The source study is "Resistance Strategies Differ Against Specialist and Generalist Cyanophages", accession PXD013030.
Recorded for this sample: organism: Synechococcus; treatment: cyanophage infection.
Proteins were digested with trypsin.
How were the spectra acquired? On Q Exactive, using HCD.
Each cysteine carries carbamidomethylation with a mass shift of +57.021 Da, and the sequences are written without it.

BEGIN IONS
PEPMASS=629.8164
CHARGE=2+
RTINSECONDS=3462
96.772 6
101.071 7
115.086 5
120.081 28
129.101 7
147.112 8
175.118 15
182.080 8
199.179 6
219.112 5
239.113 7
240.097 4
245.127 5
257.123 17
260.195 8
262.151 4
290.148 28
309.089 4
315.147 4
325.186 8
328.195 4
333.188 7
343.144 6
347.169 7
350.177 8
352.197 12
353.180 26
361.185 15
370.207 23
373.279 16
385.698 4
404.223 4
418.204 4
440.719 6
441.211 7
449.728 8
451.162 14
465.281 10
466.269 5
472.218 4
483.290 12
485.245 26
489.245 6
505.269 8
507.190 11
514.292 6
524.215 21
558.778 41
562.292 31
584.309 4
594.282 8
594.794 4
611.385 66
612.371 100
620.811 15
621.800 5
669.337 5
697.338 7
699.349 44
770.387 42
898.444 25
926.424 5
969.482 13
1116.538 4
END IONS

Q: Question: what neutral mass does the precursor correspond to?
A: In daltons, 1257.618, from (m/z − 1.00728) × 2.

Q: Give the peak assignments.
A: 175.118 y1, 262.151 y2, 333.188 y3, 404.223 y4, 505.269 y5, 562.292 y6, 699.349 y7, 350.177 y7^2+, 770.387 y8, 385.698 y8^2+, 898.444 y9, 449.728 y9^2+, 969.482 y10, 485.245 y10^2+, 558.778 y11^2+, 290.148 b3, 361.185 b4, 489.245 b5, 697.338 b7, 245.127 y2-NH3, 440.719 y9-H2O^2+, 441.211 y9-NH3^2+, 472.218 b5-NH3, 115.086 a2, 620.811 prec-H2O^2+, 219.112 internal AF, 347.169 internal FAQ, 418.204 internal AFAQ, 101.071 immonium Q, 120.081 immonium F

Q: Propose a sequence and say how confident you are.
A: AAFAQAHGTAASR
Chance of being right: 99%

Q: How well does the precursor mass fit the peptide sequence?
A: The expected m/z is 629.8180, making the error -2.5 ppm.

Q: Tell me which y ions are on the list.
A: y1, y2, y3, y4, y5, y6, y7, y8, y9, y10 and y11.

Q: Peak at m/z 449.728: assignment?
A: The identity of the m/z 449.728 peak is y9^2+: the last 9 residues (QAHGTAASR), charge 2+.

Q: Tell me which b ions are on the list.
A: b3, b4, b5 and b7.